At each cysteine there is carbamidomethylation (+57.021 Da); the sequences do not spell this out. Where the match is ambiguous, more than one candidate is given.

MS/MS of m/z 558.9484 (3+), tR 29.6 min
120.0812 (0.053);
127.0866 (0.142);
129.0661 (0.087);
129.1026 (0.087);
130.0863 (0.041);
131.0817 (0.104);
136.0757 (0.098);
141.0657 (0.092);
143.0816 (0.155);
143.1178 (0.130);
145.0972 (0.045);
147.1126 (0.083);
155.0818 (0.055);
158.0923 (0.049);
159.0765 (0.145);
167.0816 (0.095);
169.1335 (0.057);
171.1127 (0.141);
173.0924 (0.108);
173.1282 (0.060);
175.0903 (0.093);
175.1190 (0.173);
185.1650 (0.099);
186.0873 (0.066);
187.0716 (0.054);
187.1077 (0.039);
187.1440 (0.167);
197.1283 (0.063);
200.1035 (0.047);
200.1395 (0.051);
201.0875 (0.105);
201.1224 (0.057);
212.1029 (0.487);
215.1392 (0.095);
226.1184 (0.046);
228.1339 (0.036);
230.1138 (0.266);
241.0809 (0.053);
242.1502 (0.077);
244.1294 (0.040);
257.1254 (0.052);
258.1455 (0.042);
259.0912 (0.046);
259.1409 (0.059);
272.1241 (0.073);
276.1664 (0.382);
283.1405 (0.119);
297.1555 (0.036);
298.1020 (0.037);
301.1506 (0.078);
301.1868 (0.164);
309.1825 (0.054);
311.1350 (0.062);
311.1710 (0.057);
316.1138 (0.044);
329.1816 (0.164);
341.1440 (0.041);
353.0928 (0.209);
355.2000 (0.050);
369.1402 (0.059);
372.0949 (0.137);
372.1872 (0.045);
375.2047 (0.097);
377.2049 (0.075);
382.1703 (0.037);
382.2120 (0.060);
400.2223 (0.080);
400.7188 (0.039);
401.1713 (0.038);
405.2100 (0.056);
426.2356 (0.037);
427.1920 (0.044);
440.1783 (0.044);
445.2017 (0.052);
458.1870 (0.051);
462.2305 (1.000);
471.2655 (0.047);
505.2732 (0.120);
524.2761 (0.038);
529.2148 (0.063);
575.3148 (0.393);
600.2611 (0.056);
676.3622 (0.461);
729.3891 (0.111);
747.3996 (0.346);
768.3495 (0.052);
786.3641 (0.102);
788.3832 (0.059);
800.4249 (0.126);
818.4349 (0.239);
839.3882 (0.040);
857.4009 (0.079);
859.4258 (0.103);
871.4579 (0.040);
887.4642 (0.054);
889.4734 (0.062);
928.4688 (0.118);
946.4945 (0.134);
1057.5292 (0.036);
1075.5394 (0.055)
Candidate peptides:
1) ASAVAAEEGAAATLGETR: 99%
Molecular formula: C68H115N21O28
Error: +0.8 ppm
Protein: Efflux transporter, HAE1 family, outer membrane efflux protein (MXAN_5030, Q1D2D8)
Taxon: Myxococcus xanthus
Residues the ladder does not order: A1-S2, A6-E7
Assignments:
462.2305  y4
212.1029  b3-H2O
676.3622  y6
575.3148  y5
276.1664  y2
747.3996  y7
230.1138  b3
818.4349  y8
175.1190  y1
187.1440  internal-TL-CO
329.1816  b4
301.1868  a4
143.0816  internal-AA
159.0765  b2
171.1127  internal-AV
946.4945  y10
143.1178  internal-AV-CO
800.4249  y8-H2O
729.3891  y7-H2O
173.0924  internal-AT
201.0875  internal-AE
131.0817  a2
786.3641  b9
215.1392  internal-TL
141.0657  b2-H2O
129.0661  internal-GA
400.2223  b5
857.4009  b10
242.1502  internal-AVA
272.1241  internal-AAE
197.1283  internal-TL-H2O
889.4734  y9
382.2120  b5-H2O
259.1409  y2-NH3
311.1710  b4-H2O
405.2100  y3
155.0818  internal-AT-H2O
1075.5394  y11
187.0716  internal-EG
241.0809  internal-EE-H2O
445.2017  y4-NH3
768.3495  b9-H2O
158.0923  y1-NH3
200.1035  internal-GAA
259.0912  internal-EE
226.1184  internal-AAT-H2O
145.0972  internal-AT-CO
316.1138  internal-EEG
258.1455  internal-SAV
839.3882  b10-H2O
244.1294  internal-AAT
871.4579  y9-H2O
400.7188  y8-H2O++
298.1020  internal-EEG-H2O
1057.5292  y11-H2O

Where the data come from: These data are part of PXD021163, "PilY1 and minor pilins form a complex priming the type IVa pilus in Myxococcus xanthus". The sample is from Myxococcus xanthus DK 1622. Sample details: strain: DK1622 derivative. The digest was prepared with trypsin. Spectra were acquired on Q Exactive.